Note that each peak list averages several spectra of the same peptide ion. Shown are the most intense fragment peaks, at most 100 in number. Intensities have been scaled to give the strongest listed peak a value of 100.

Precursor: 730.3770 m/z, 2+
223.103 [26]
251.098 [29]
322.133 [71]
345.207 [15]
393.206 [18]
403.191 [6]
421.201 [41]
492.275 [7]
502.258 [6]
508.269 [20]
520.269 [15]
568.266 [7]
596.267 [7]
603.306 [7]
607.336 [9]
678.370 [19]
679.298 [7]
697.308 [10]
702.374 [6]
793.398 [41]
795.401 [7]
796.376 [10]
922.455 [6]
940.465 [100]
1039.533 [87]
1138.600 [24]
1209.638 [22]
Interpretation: SYAVVFDAVYTPK
Match confidence: high
Runners-up: none in contention
Modified residues: none; Formula: C70H102N14O20; Calculated monoisotopic mass: 1458.7395 Da; Explained intensity: 90%; Bond coverage: 9 of 12; Order taken from the database: S1-Y2, T11-K13
Interpreted peaks:
ion	m/z
y3	345.21
y4	508.27
y5	607.34
y6	678.37
y7	793.40
y8	940.47
y9	1039.53
y10	1138.60
y11	1209.64
b2	251.10
b3	322.13
b4	421.20
b5	520.27
y8-H2O	922.46
b4-H2O	403.19
b5-H2O	502.26
a2	223.10
a4	393.21
a5	492.28

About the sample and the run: The sample is from Zea mays. The method of fragmentation was CID.